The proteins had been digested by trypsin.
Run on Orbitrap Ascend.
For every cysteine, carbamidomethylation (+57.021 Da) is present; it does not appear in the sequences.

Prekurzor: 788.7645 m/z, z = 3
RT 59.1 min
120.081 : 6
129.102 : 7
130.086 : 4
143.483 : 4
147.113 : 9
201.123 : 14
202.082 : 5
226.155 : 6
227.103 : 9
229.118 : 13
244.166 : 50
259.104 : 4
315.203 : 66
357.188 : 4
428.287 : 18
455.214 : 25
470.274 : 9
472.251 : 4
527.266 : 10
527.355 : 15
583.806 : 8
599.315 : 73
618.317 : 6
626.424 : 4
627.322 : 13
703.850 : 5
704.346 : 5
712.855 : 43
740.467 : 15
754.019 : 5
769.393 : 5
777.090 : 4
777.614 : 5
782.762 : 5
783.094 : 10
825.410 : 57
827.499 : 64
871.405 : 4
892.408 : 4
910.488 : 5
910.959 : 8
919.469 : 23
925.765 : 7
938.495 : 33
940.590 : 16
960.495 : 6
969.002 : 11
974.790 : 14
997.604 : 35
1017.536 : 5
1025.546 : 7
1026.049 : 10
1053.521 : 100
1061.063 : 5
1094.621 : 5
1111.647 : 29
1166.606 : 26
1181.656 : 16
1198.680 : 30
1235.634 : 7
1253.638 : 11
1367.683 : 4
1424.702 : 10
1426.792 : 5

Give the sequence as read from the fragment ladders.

Since the precursor at m/z 788.7645 has charge 3+, its neutral mass is 2363.272 Da.

y-ion ladder, read starting at the C-terminus, from H2O plus a proton (19.018):
y1 147.113: +128.095 = K
y2 244.166: +97.053 = P
y3 315.203: +71.037 = A
y4 428.287: +113.084 = L/I
y5 527.355: +99.068 = V
y6 626.424: +99.069 = V
y7 740.467: +114.043 = N
y8 827.499: +87.032 = S
y9 940.590: +113.091 = L/I
y10 997.604: +57.014 = G
y11 1111.647: +114.043 = N
y12 1198.680: +87.033 = S
y14 1426.792: +228.112 = perhaps D + L/I, or E + V, or M + P (order unknown)
Taking the last y ion from MH+ leaves 937.49 = residues left unassigned

From the N-terminus, the b series, with one proton (1.007) as its origin:
b? 357.188: +356.181 = residues left unassigned
b? 470.274: +113.086 = L/I
b? 599.315: +129.041 = E
b? 825.410: +226.095 = perhaps E + P (order unknown)
b? 938.495: +113.085 = L/I
b? 1053.521: +115.026 = D
b? 1166.606: +113.085 = L/I
b? 1253.638: +87.032 = S
b? 1367.683: +114.045 = N
b? 1424.702: +57.019 = G

Sequence with mass gaps: [356.181 Da]LE[226.095 Da]LDLSNGLSNVVLAPK. Leu and Ile weigh the same, so both are written L.

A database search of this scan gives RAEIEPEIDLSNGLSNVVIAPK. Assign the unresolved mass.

356.181: RAE, 356.181 by calculation
226.095: PE, 226.095 by calculation
Calculated mass 2363.270 Da; observed 2363.272 Da.

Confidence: secure, 99%
Annotation: 147.113 = y1, 244.166 = y2, 315.203 = y3, 428.287 = y4, 527.355 = y5, 626.424 = y6, 740.467 = y7, 827.499 = y8, 940.590 = y9, 997.604 = y10, 1111.647 = y11, 1198.680 = y12, 1426.792 = y14, 357.188 = b3, 470.274 = b4, 599.315 = b5, 825.410 = b7, 938.495 = b8, 1053.521 = b9, 527.266 = b9(2+), 1166.606 = b10, 583.806 = b10(2+), 1253.638 = b11, 627.322 = b11(2+), 1367.683 = b12, 1424.702 = b13, 712.855 = b13(2+), 769.393 = b14(2+), 919.469 = b17(2+), 969.002 = b18(2+), 1025.546 = b19(2+), 1061.063 = b20(2+), 129.102 = y1-18, 130.086 = y1-17, 226.155 = y2-18, 1094.621 = y11-17, 1181.656 = y12-17, 1235.634 = b11-18, 618.317 = b11-18(2+), 703.850 = b13-18(2+), 704.346 = b13-17(2+), 910.959 = b17-17(2+), 960.495 = b18-17(2+), 782.762 = precursor-18(3+), 783.094 = precursor-17(3+), 201.123 = internal LS, 202.082 = internal SN, 227.103 = internal EP, 229.118 = internal ID, 259.104 = internal SNG, 455.214 = internal PEID, 1026.049 = b19(2+) 13C